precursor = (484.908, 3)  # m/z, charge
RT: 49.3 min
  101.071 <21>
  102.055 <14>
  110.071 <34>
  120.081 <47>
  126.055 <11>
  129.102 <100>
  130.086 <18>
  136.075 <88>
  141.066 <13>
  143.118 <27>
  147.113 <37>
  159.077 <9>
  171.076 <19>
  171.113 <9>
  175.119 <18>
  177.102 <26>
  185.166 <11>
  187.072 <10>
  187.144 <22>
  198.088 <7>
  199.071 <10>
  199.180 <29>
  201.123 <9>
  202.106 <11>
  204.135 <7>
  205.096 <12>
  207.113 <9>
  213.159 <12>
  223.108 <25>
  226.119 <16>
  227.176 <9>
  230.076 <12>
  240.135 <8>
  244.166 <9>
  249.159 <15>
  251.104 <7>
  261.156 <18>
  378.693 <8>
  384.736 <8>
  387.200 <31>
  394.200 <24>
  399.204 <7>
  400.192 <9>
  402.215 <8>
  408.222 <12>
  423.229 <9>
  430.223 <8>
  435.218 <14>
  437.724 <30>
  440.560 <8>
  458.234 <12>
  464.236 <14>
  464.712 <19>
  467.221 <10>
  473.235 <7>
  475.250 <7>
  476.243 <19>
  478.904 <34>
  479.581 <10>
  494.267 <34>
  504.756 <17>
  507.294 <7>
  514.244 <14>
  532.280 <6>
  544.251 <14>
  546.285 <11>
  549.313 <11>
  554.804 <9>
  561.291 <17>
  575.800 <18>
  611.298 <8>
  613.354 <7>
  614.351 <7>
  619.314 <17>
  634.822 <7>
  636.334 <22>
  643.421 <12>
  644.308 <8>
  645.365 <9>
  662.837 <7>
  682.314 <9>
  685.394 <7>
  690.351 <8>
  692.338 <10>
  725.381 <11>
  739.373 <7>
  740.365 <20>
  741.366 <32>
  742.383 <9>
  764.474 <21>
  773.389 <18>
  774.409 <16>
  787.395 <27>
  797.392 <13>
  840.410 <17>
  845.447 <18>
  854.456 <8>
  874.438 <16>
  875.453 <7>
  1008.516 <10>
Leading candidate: QSSYLTHEVFNK (very high)
Modifications: none | Elemental formula: C65H97N17O21 | Calculated monoisotopic mass: 1451.7045 Da | Share of listed intensity explained: 43% | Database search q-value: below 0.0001 | Protein: Glycine dehydrogenase (decarboxylating) (gcvP, A0A6N2SGA2) | Measured neutral mass: 1451.702 Da | Order taken from the database: none
Annotated peaks: {"y1-H2O": 129.102, "imm Y": 136.075, "imm F": 120.081, "y1": 147.113, "y8²⁺": 494.267, "prec-H2O³⁺": 478.904, "imm H": 110.071, "y6²⁺": 387.200, "y7²⁺": 437.724, "y5": 636.334, "a1": 101.071, "b8-H2O²⁺": 464.712, "y6": 773.389, "y2": 261.156, "y1-NH3": 130.086, "y9²⁺": 575.800, "y10²⁺": 619.314, "y7": 874.438, "imm E": 102.055, "b9-H2O²⁺": 514.244, "y3": 408.222, "b2-NH3": 199.071, "int(THEV)": 467.221, "b7-H2O²⁺": 400.192, "y6-NH3²⁺": 378.693, "y4": 507.294, "b2-H2O": 198.088, "y11²⁺": 662.837}
Apparently also in the isolation window: ADM[Oxidation]LYAEIDRNK [z=3] - b2 187.072, y4 532.280, y5 645.365, y6 774.409, y7 845.447, y8 1008.516

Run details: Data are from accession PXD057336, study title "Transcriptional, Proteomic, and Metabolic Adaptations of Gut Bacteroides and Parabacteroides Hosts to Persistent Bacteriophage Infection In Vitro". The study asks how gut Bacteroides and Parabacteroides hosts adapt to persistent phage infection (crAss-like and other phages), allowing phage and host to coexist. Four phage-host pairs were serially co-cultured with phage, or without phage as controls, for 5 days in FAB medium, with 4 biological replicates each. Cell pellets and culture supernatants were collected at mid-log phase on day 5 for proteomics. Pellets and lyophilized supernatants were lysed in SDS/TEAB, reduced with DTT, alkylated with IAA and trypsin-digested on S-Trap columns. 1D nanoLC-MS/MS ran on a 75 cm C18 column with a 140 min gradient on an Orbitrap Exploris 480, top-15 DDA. The protein sample was treated with trypsin for digestion. Run on Orbitrap Exploris 480, fragmented with HCD.